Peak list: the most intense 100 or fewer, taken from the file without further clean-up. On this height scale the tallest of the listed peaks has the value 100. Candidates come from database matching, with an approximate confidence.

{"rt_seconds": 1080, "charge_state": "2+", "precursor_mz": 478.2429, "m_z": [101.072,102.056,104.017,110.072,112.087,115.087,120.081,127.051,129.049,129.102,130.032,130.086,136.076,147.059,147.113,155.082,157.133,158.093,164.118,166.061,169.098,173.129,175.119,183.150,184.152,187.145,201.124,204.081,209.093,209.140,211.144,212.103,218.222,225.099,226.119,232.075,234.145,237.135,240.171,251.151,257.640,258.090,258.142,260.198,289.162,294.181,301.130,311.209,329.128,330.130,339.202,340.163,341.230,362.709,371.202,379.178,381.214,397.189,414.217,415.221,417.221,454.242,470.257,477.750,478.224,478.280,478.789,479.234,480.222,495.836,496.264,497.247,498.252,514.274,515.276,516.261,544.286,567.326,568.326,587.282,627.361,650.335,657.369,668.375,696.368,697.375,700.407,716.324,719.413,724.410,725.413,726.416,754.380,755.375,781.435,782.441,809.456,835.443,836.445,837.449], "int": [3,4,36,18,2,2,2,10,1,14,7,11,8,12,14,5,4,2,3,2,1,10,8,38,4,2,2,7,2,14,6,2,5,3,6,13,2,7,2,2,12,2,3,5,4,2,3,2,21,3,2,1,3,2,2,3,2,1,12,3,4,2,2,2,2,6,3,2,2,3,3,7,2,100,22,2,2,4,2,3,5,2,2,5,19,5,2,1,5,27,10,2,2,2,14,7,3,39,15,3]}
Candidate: C[+71.0371]GPIPQGGR
Estimated probability: 0.99
Mods: propionamide on C1
Formula: C39H66N14O12S
Monoisotopic mass: 954.4705 Da
Share of listed intensity explained: 41%
Specificity: one end was not made by the enzyme
What each peak is:
175.119,y1
289.162,y3
417.221,y4
514.274,y5
257.640,y5 2+
627.361,y6
724.410,y7
362.709,y7 2+
781.435,y8
232.075,b2
329.128,b3
158.093,y1-NH3
497.247,y5-NH3
147.059,a1
204.081,a2
301.130,a3
339.202,internal IPQ
340.163,internal PQGG
101.072,Q immonium
112.087,R-NH3 immonium
258.142,y5 2+ 13C
330.130,b3 13C
498.252,y5-NH3 13C
515.276,y5 13C
725.413,y7 13C
726.416,y7 13C2
782.441,y8 13C

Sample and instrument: Digest: trypsin. The spectra were recorded on Q Exactive.